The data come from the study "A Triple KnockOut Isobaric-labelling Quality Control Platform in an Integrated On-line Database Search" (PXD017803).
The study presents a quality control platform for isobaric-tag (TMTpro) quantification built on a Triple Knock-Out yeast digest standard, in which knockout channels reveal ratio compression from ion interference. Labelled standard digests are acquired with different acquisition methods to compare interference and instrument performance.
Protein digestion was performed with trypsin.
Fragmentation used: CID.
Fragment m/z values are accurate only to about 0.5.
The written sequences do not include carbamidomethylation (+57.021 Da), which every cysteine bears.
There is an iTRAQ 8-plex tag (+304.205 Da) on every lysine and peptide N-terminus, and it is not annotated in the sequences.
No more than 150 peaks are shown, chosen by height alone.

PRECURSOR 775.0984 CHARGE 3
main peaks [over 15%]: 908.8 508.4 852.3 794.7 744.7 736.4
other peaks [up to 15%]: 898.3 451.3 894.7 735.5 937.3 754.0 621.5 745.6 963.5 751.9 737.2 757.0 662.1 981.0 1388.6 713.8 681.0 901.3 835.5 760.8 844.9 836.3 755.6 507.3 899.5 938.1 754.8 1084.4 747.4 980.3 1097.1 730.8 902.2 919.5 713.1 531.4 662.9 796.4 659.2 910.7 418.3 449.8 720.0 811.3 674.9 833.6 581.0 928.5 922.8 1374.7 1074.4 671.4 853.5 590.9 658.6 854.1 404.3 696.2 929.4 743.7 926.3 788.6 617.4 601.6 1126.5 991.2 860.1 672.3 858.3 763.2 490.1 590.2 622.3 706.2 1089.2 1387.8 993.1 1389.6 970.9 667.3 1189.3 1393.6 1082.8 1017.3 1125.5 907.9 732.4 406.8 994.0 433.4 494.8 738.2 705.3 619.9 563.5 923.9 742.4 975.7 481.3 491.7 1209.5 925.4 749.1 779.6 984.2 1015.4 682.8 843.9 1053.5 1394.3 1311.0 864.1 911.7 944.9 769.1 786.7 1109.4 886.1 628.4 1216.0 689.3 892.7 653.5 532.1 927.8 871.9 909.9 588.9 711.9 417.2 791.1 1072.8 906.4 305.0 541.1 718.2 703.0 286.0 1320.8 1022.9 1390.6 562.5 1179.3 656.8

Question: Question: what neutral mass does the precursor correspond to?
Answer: In daltons, 2322.273, from (m/z − 1.00728) × 3.

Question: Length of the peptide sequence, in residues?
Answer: A total of 15 residues.

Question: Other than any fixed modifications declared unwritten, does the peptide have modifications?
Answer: No, none to report.

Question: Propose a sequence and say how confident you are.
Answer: {"HVELDPTTYQVDLGK": "near certain, 99%"}

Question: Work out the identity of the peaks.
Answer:
451.3: y1
508.4: y2
621.5: y3
622.3: y3 M+1
736.4: y4
737.2: y4 M+1
744.7: b10^2
794.7: b11^2
835.5: y5
852.3: b12^2
898.3: b5
899.5: b5 M+1
908.8: b13^2
937.3: b14^2
963.5: y6
1126.5: y7

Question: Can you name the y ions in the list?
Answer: y1, y2, y3, y4, y5, y6 and y7.